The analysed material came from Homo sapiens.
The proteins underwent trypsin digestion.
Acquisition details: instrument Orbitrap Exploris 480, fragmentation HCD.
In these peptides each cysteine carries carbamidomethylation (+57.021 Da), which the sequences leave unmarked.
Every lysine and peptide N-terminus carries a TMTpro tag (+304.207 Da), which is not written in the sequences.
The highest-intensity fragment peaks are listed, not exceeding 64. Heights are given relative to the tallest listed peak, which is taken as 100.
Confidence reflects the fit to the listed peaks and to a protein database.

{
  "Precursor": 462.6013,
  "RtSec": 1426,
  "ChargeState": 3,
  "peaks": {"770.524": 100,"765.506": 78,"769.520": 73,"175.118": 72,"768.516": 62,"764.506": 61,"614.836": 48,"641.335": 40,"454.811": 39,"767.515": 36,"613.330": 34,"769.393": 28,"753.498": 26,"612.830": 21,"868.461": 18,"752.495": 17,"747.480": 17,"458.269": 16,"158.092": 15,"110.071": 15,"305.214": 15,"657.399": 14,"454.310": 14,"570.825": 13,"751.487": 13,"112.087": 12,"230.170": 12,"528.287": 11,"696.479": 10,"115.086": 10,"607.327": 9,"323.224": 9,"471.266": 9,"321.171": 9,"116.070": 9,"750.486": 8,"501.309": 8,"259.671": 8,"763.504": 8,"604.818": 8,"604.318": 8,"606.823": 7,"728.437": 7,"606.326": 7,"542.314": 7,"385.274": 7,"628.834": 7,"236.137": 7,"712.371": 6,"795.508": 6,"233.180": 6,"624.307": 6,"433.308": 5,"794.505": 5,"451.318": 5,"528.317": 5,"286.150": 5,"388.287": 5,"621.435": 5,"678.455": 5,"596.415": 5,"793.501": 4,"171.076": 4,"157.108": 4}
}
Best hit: GRVGAP[Oxidation]GPAGAR - probable
Elemental formula: C52[13C]7H101N19[15N]2O17; Error: -2.8 ppm; Bonds covered: 9 of 11; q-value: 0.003; Protein match: Collagen alpha-2(I) chain (COL1A2, P08123); Residues: 223-234; Protein's organism: Homo sapiens
Fragment annotation: 112.087 -> Imm-R-NH3, 157.108 -> y1-H2O, 158.092 -> y1-NH3, 175.118 -> y1, 236.137 -> y5^2, 259.671 -> b2^2, 286.150 -> y3-NH3, 305.214 -> whole tag, 321.171 -> y7^2, 458.269 -> b7^2, 471.266 -> y5, 501.309 -> b2-NH3, 528.287 -> y6, 542.314 -> b9^2, 570.825 -> b10^2, 624.307 -> y7-NH3, 641.335 -> y7, 657.399 -> b4-NH3, 712.371 -> y8, 728.437 -> b5-NH3, 769.393 -> y9, 868.461 -> y10